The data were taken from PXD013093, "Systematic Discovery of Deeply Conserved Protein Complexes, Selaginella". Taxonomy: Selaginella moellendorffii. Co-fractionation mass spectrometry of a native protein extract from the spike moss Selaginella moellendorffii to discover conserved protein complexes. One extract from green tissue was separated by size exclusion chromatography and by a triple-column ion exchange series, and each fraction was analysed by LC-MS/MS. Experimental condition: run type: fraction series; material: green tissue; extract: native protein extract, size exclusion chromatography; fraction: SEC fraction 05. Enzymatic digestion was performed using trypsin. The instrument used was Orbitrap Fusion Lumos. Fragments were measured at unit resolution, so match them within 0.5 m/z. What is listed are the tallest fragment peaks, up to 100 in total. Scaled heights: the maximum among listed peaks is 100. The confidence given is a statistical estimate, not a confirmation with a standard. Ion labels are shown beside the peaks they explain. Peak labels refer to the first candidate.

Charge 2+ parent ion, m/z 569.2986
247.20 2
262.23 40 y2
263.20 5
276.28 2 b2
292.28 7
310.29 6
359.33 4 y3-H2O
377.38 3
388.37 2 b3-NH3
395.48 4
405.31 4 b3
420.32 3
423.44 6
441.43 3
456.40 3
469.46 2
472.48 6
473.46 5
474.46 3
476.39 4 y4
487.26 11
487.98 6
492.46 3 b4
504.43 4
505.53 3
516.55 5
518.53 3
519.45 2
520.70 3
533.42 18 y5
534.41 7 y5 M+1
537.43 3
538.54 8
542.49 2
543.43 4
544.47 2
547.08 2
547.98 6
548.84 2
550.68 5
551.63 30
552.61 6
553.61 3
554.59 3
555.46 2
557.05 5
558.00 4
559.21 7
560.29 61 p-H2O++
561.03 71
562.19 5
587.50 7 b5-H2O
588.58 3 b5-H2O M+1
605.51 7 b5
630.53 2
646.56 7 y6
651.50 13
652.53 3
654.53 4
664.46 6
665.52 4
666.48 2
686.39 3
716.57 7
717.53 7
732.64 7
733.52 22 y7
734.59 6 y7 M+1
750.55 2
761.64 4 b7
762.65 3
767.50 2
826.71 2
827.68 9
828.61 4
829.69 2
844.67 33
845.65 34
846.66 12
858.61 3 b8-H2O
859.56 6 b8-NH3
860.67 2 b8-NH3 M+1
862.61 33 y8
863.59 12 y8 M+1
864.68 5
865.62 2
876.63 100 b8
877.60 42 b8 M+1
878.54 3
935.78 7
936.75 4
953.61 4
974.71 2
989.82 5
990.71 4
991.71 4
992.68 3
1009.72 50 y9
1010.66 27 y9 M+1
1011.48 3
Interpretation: KFESLGVDSR (almost certain)
Mods: none; Molecular formula: C49H80N14O17; Error: +0.1 ppm; Explained intensity: 50%; Bond coverage: 8 of 9; Source protein: HVA22-like protein (SELMODRAFT_405070, D8QYA9); Position in protein: 112-121; Residues whose order the peaks leave open: S9-R10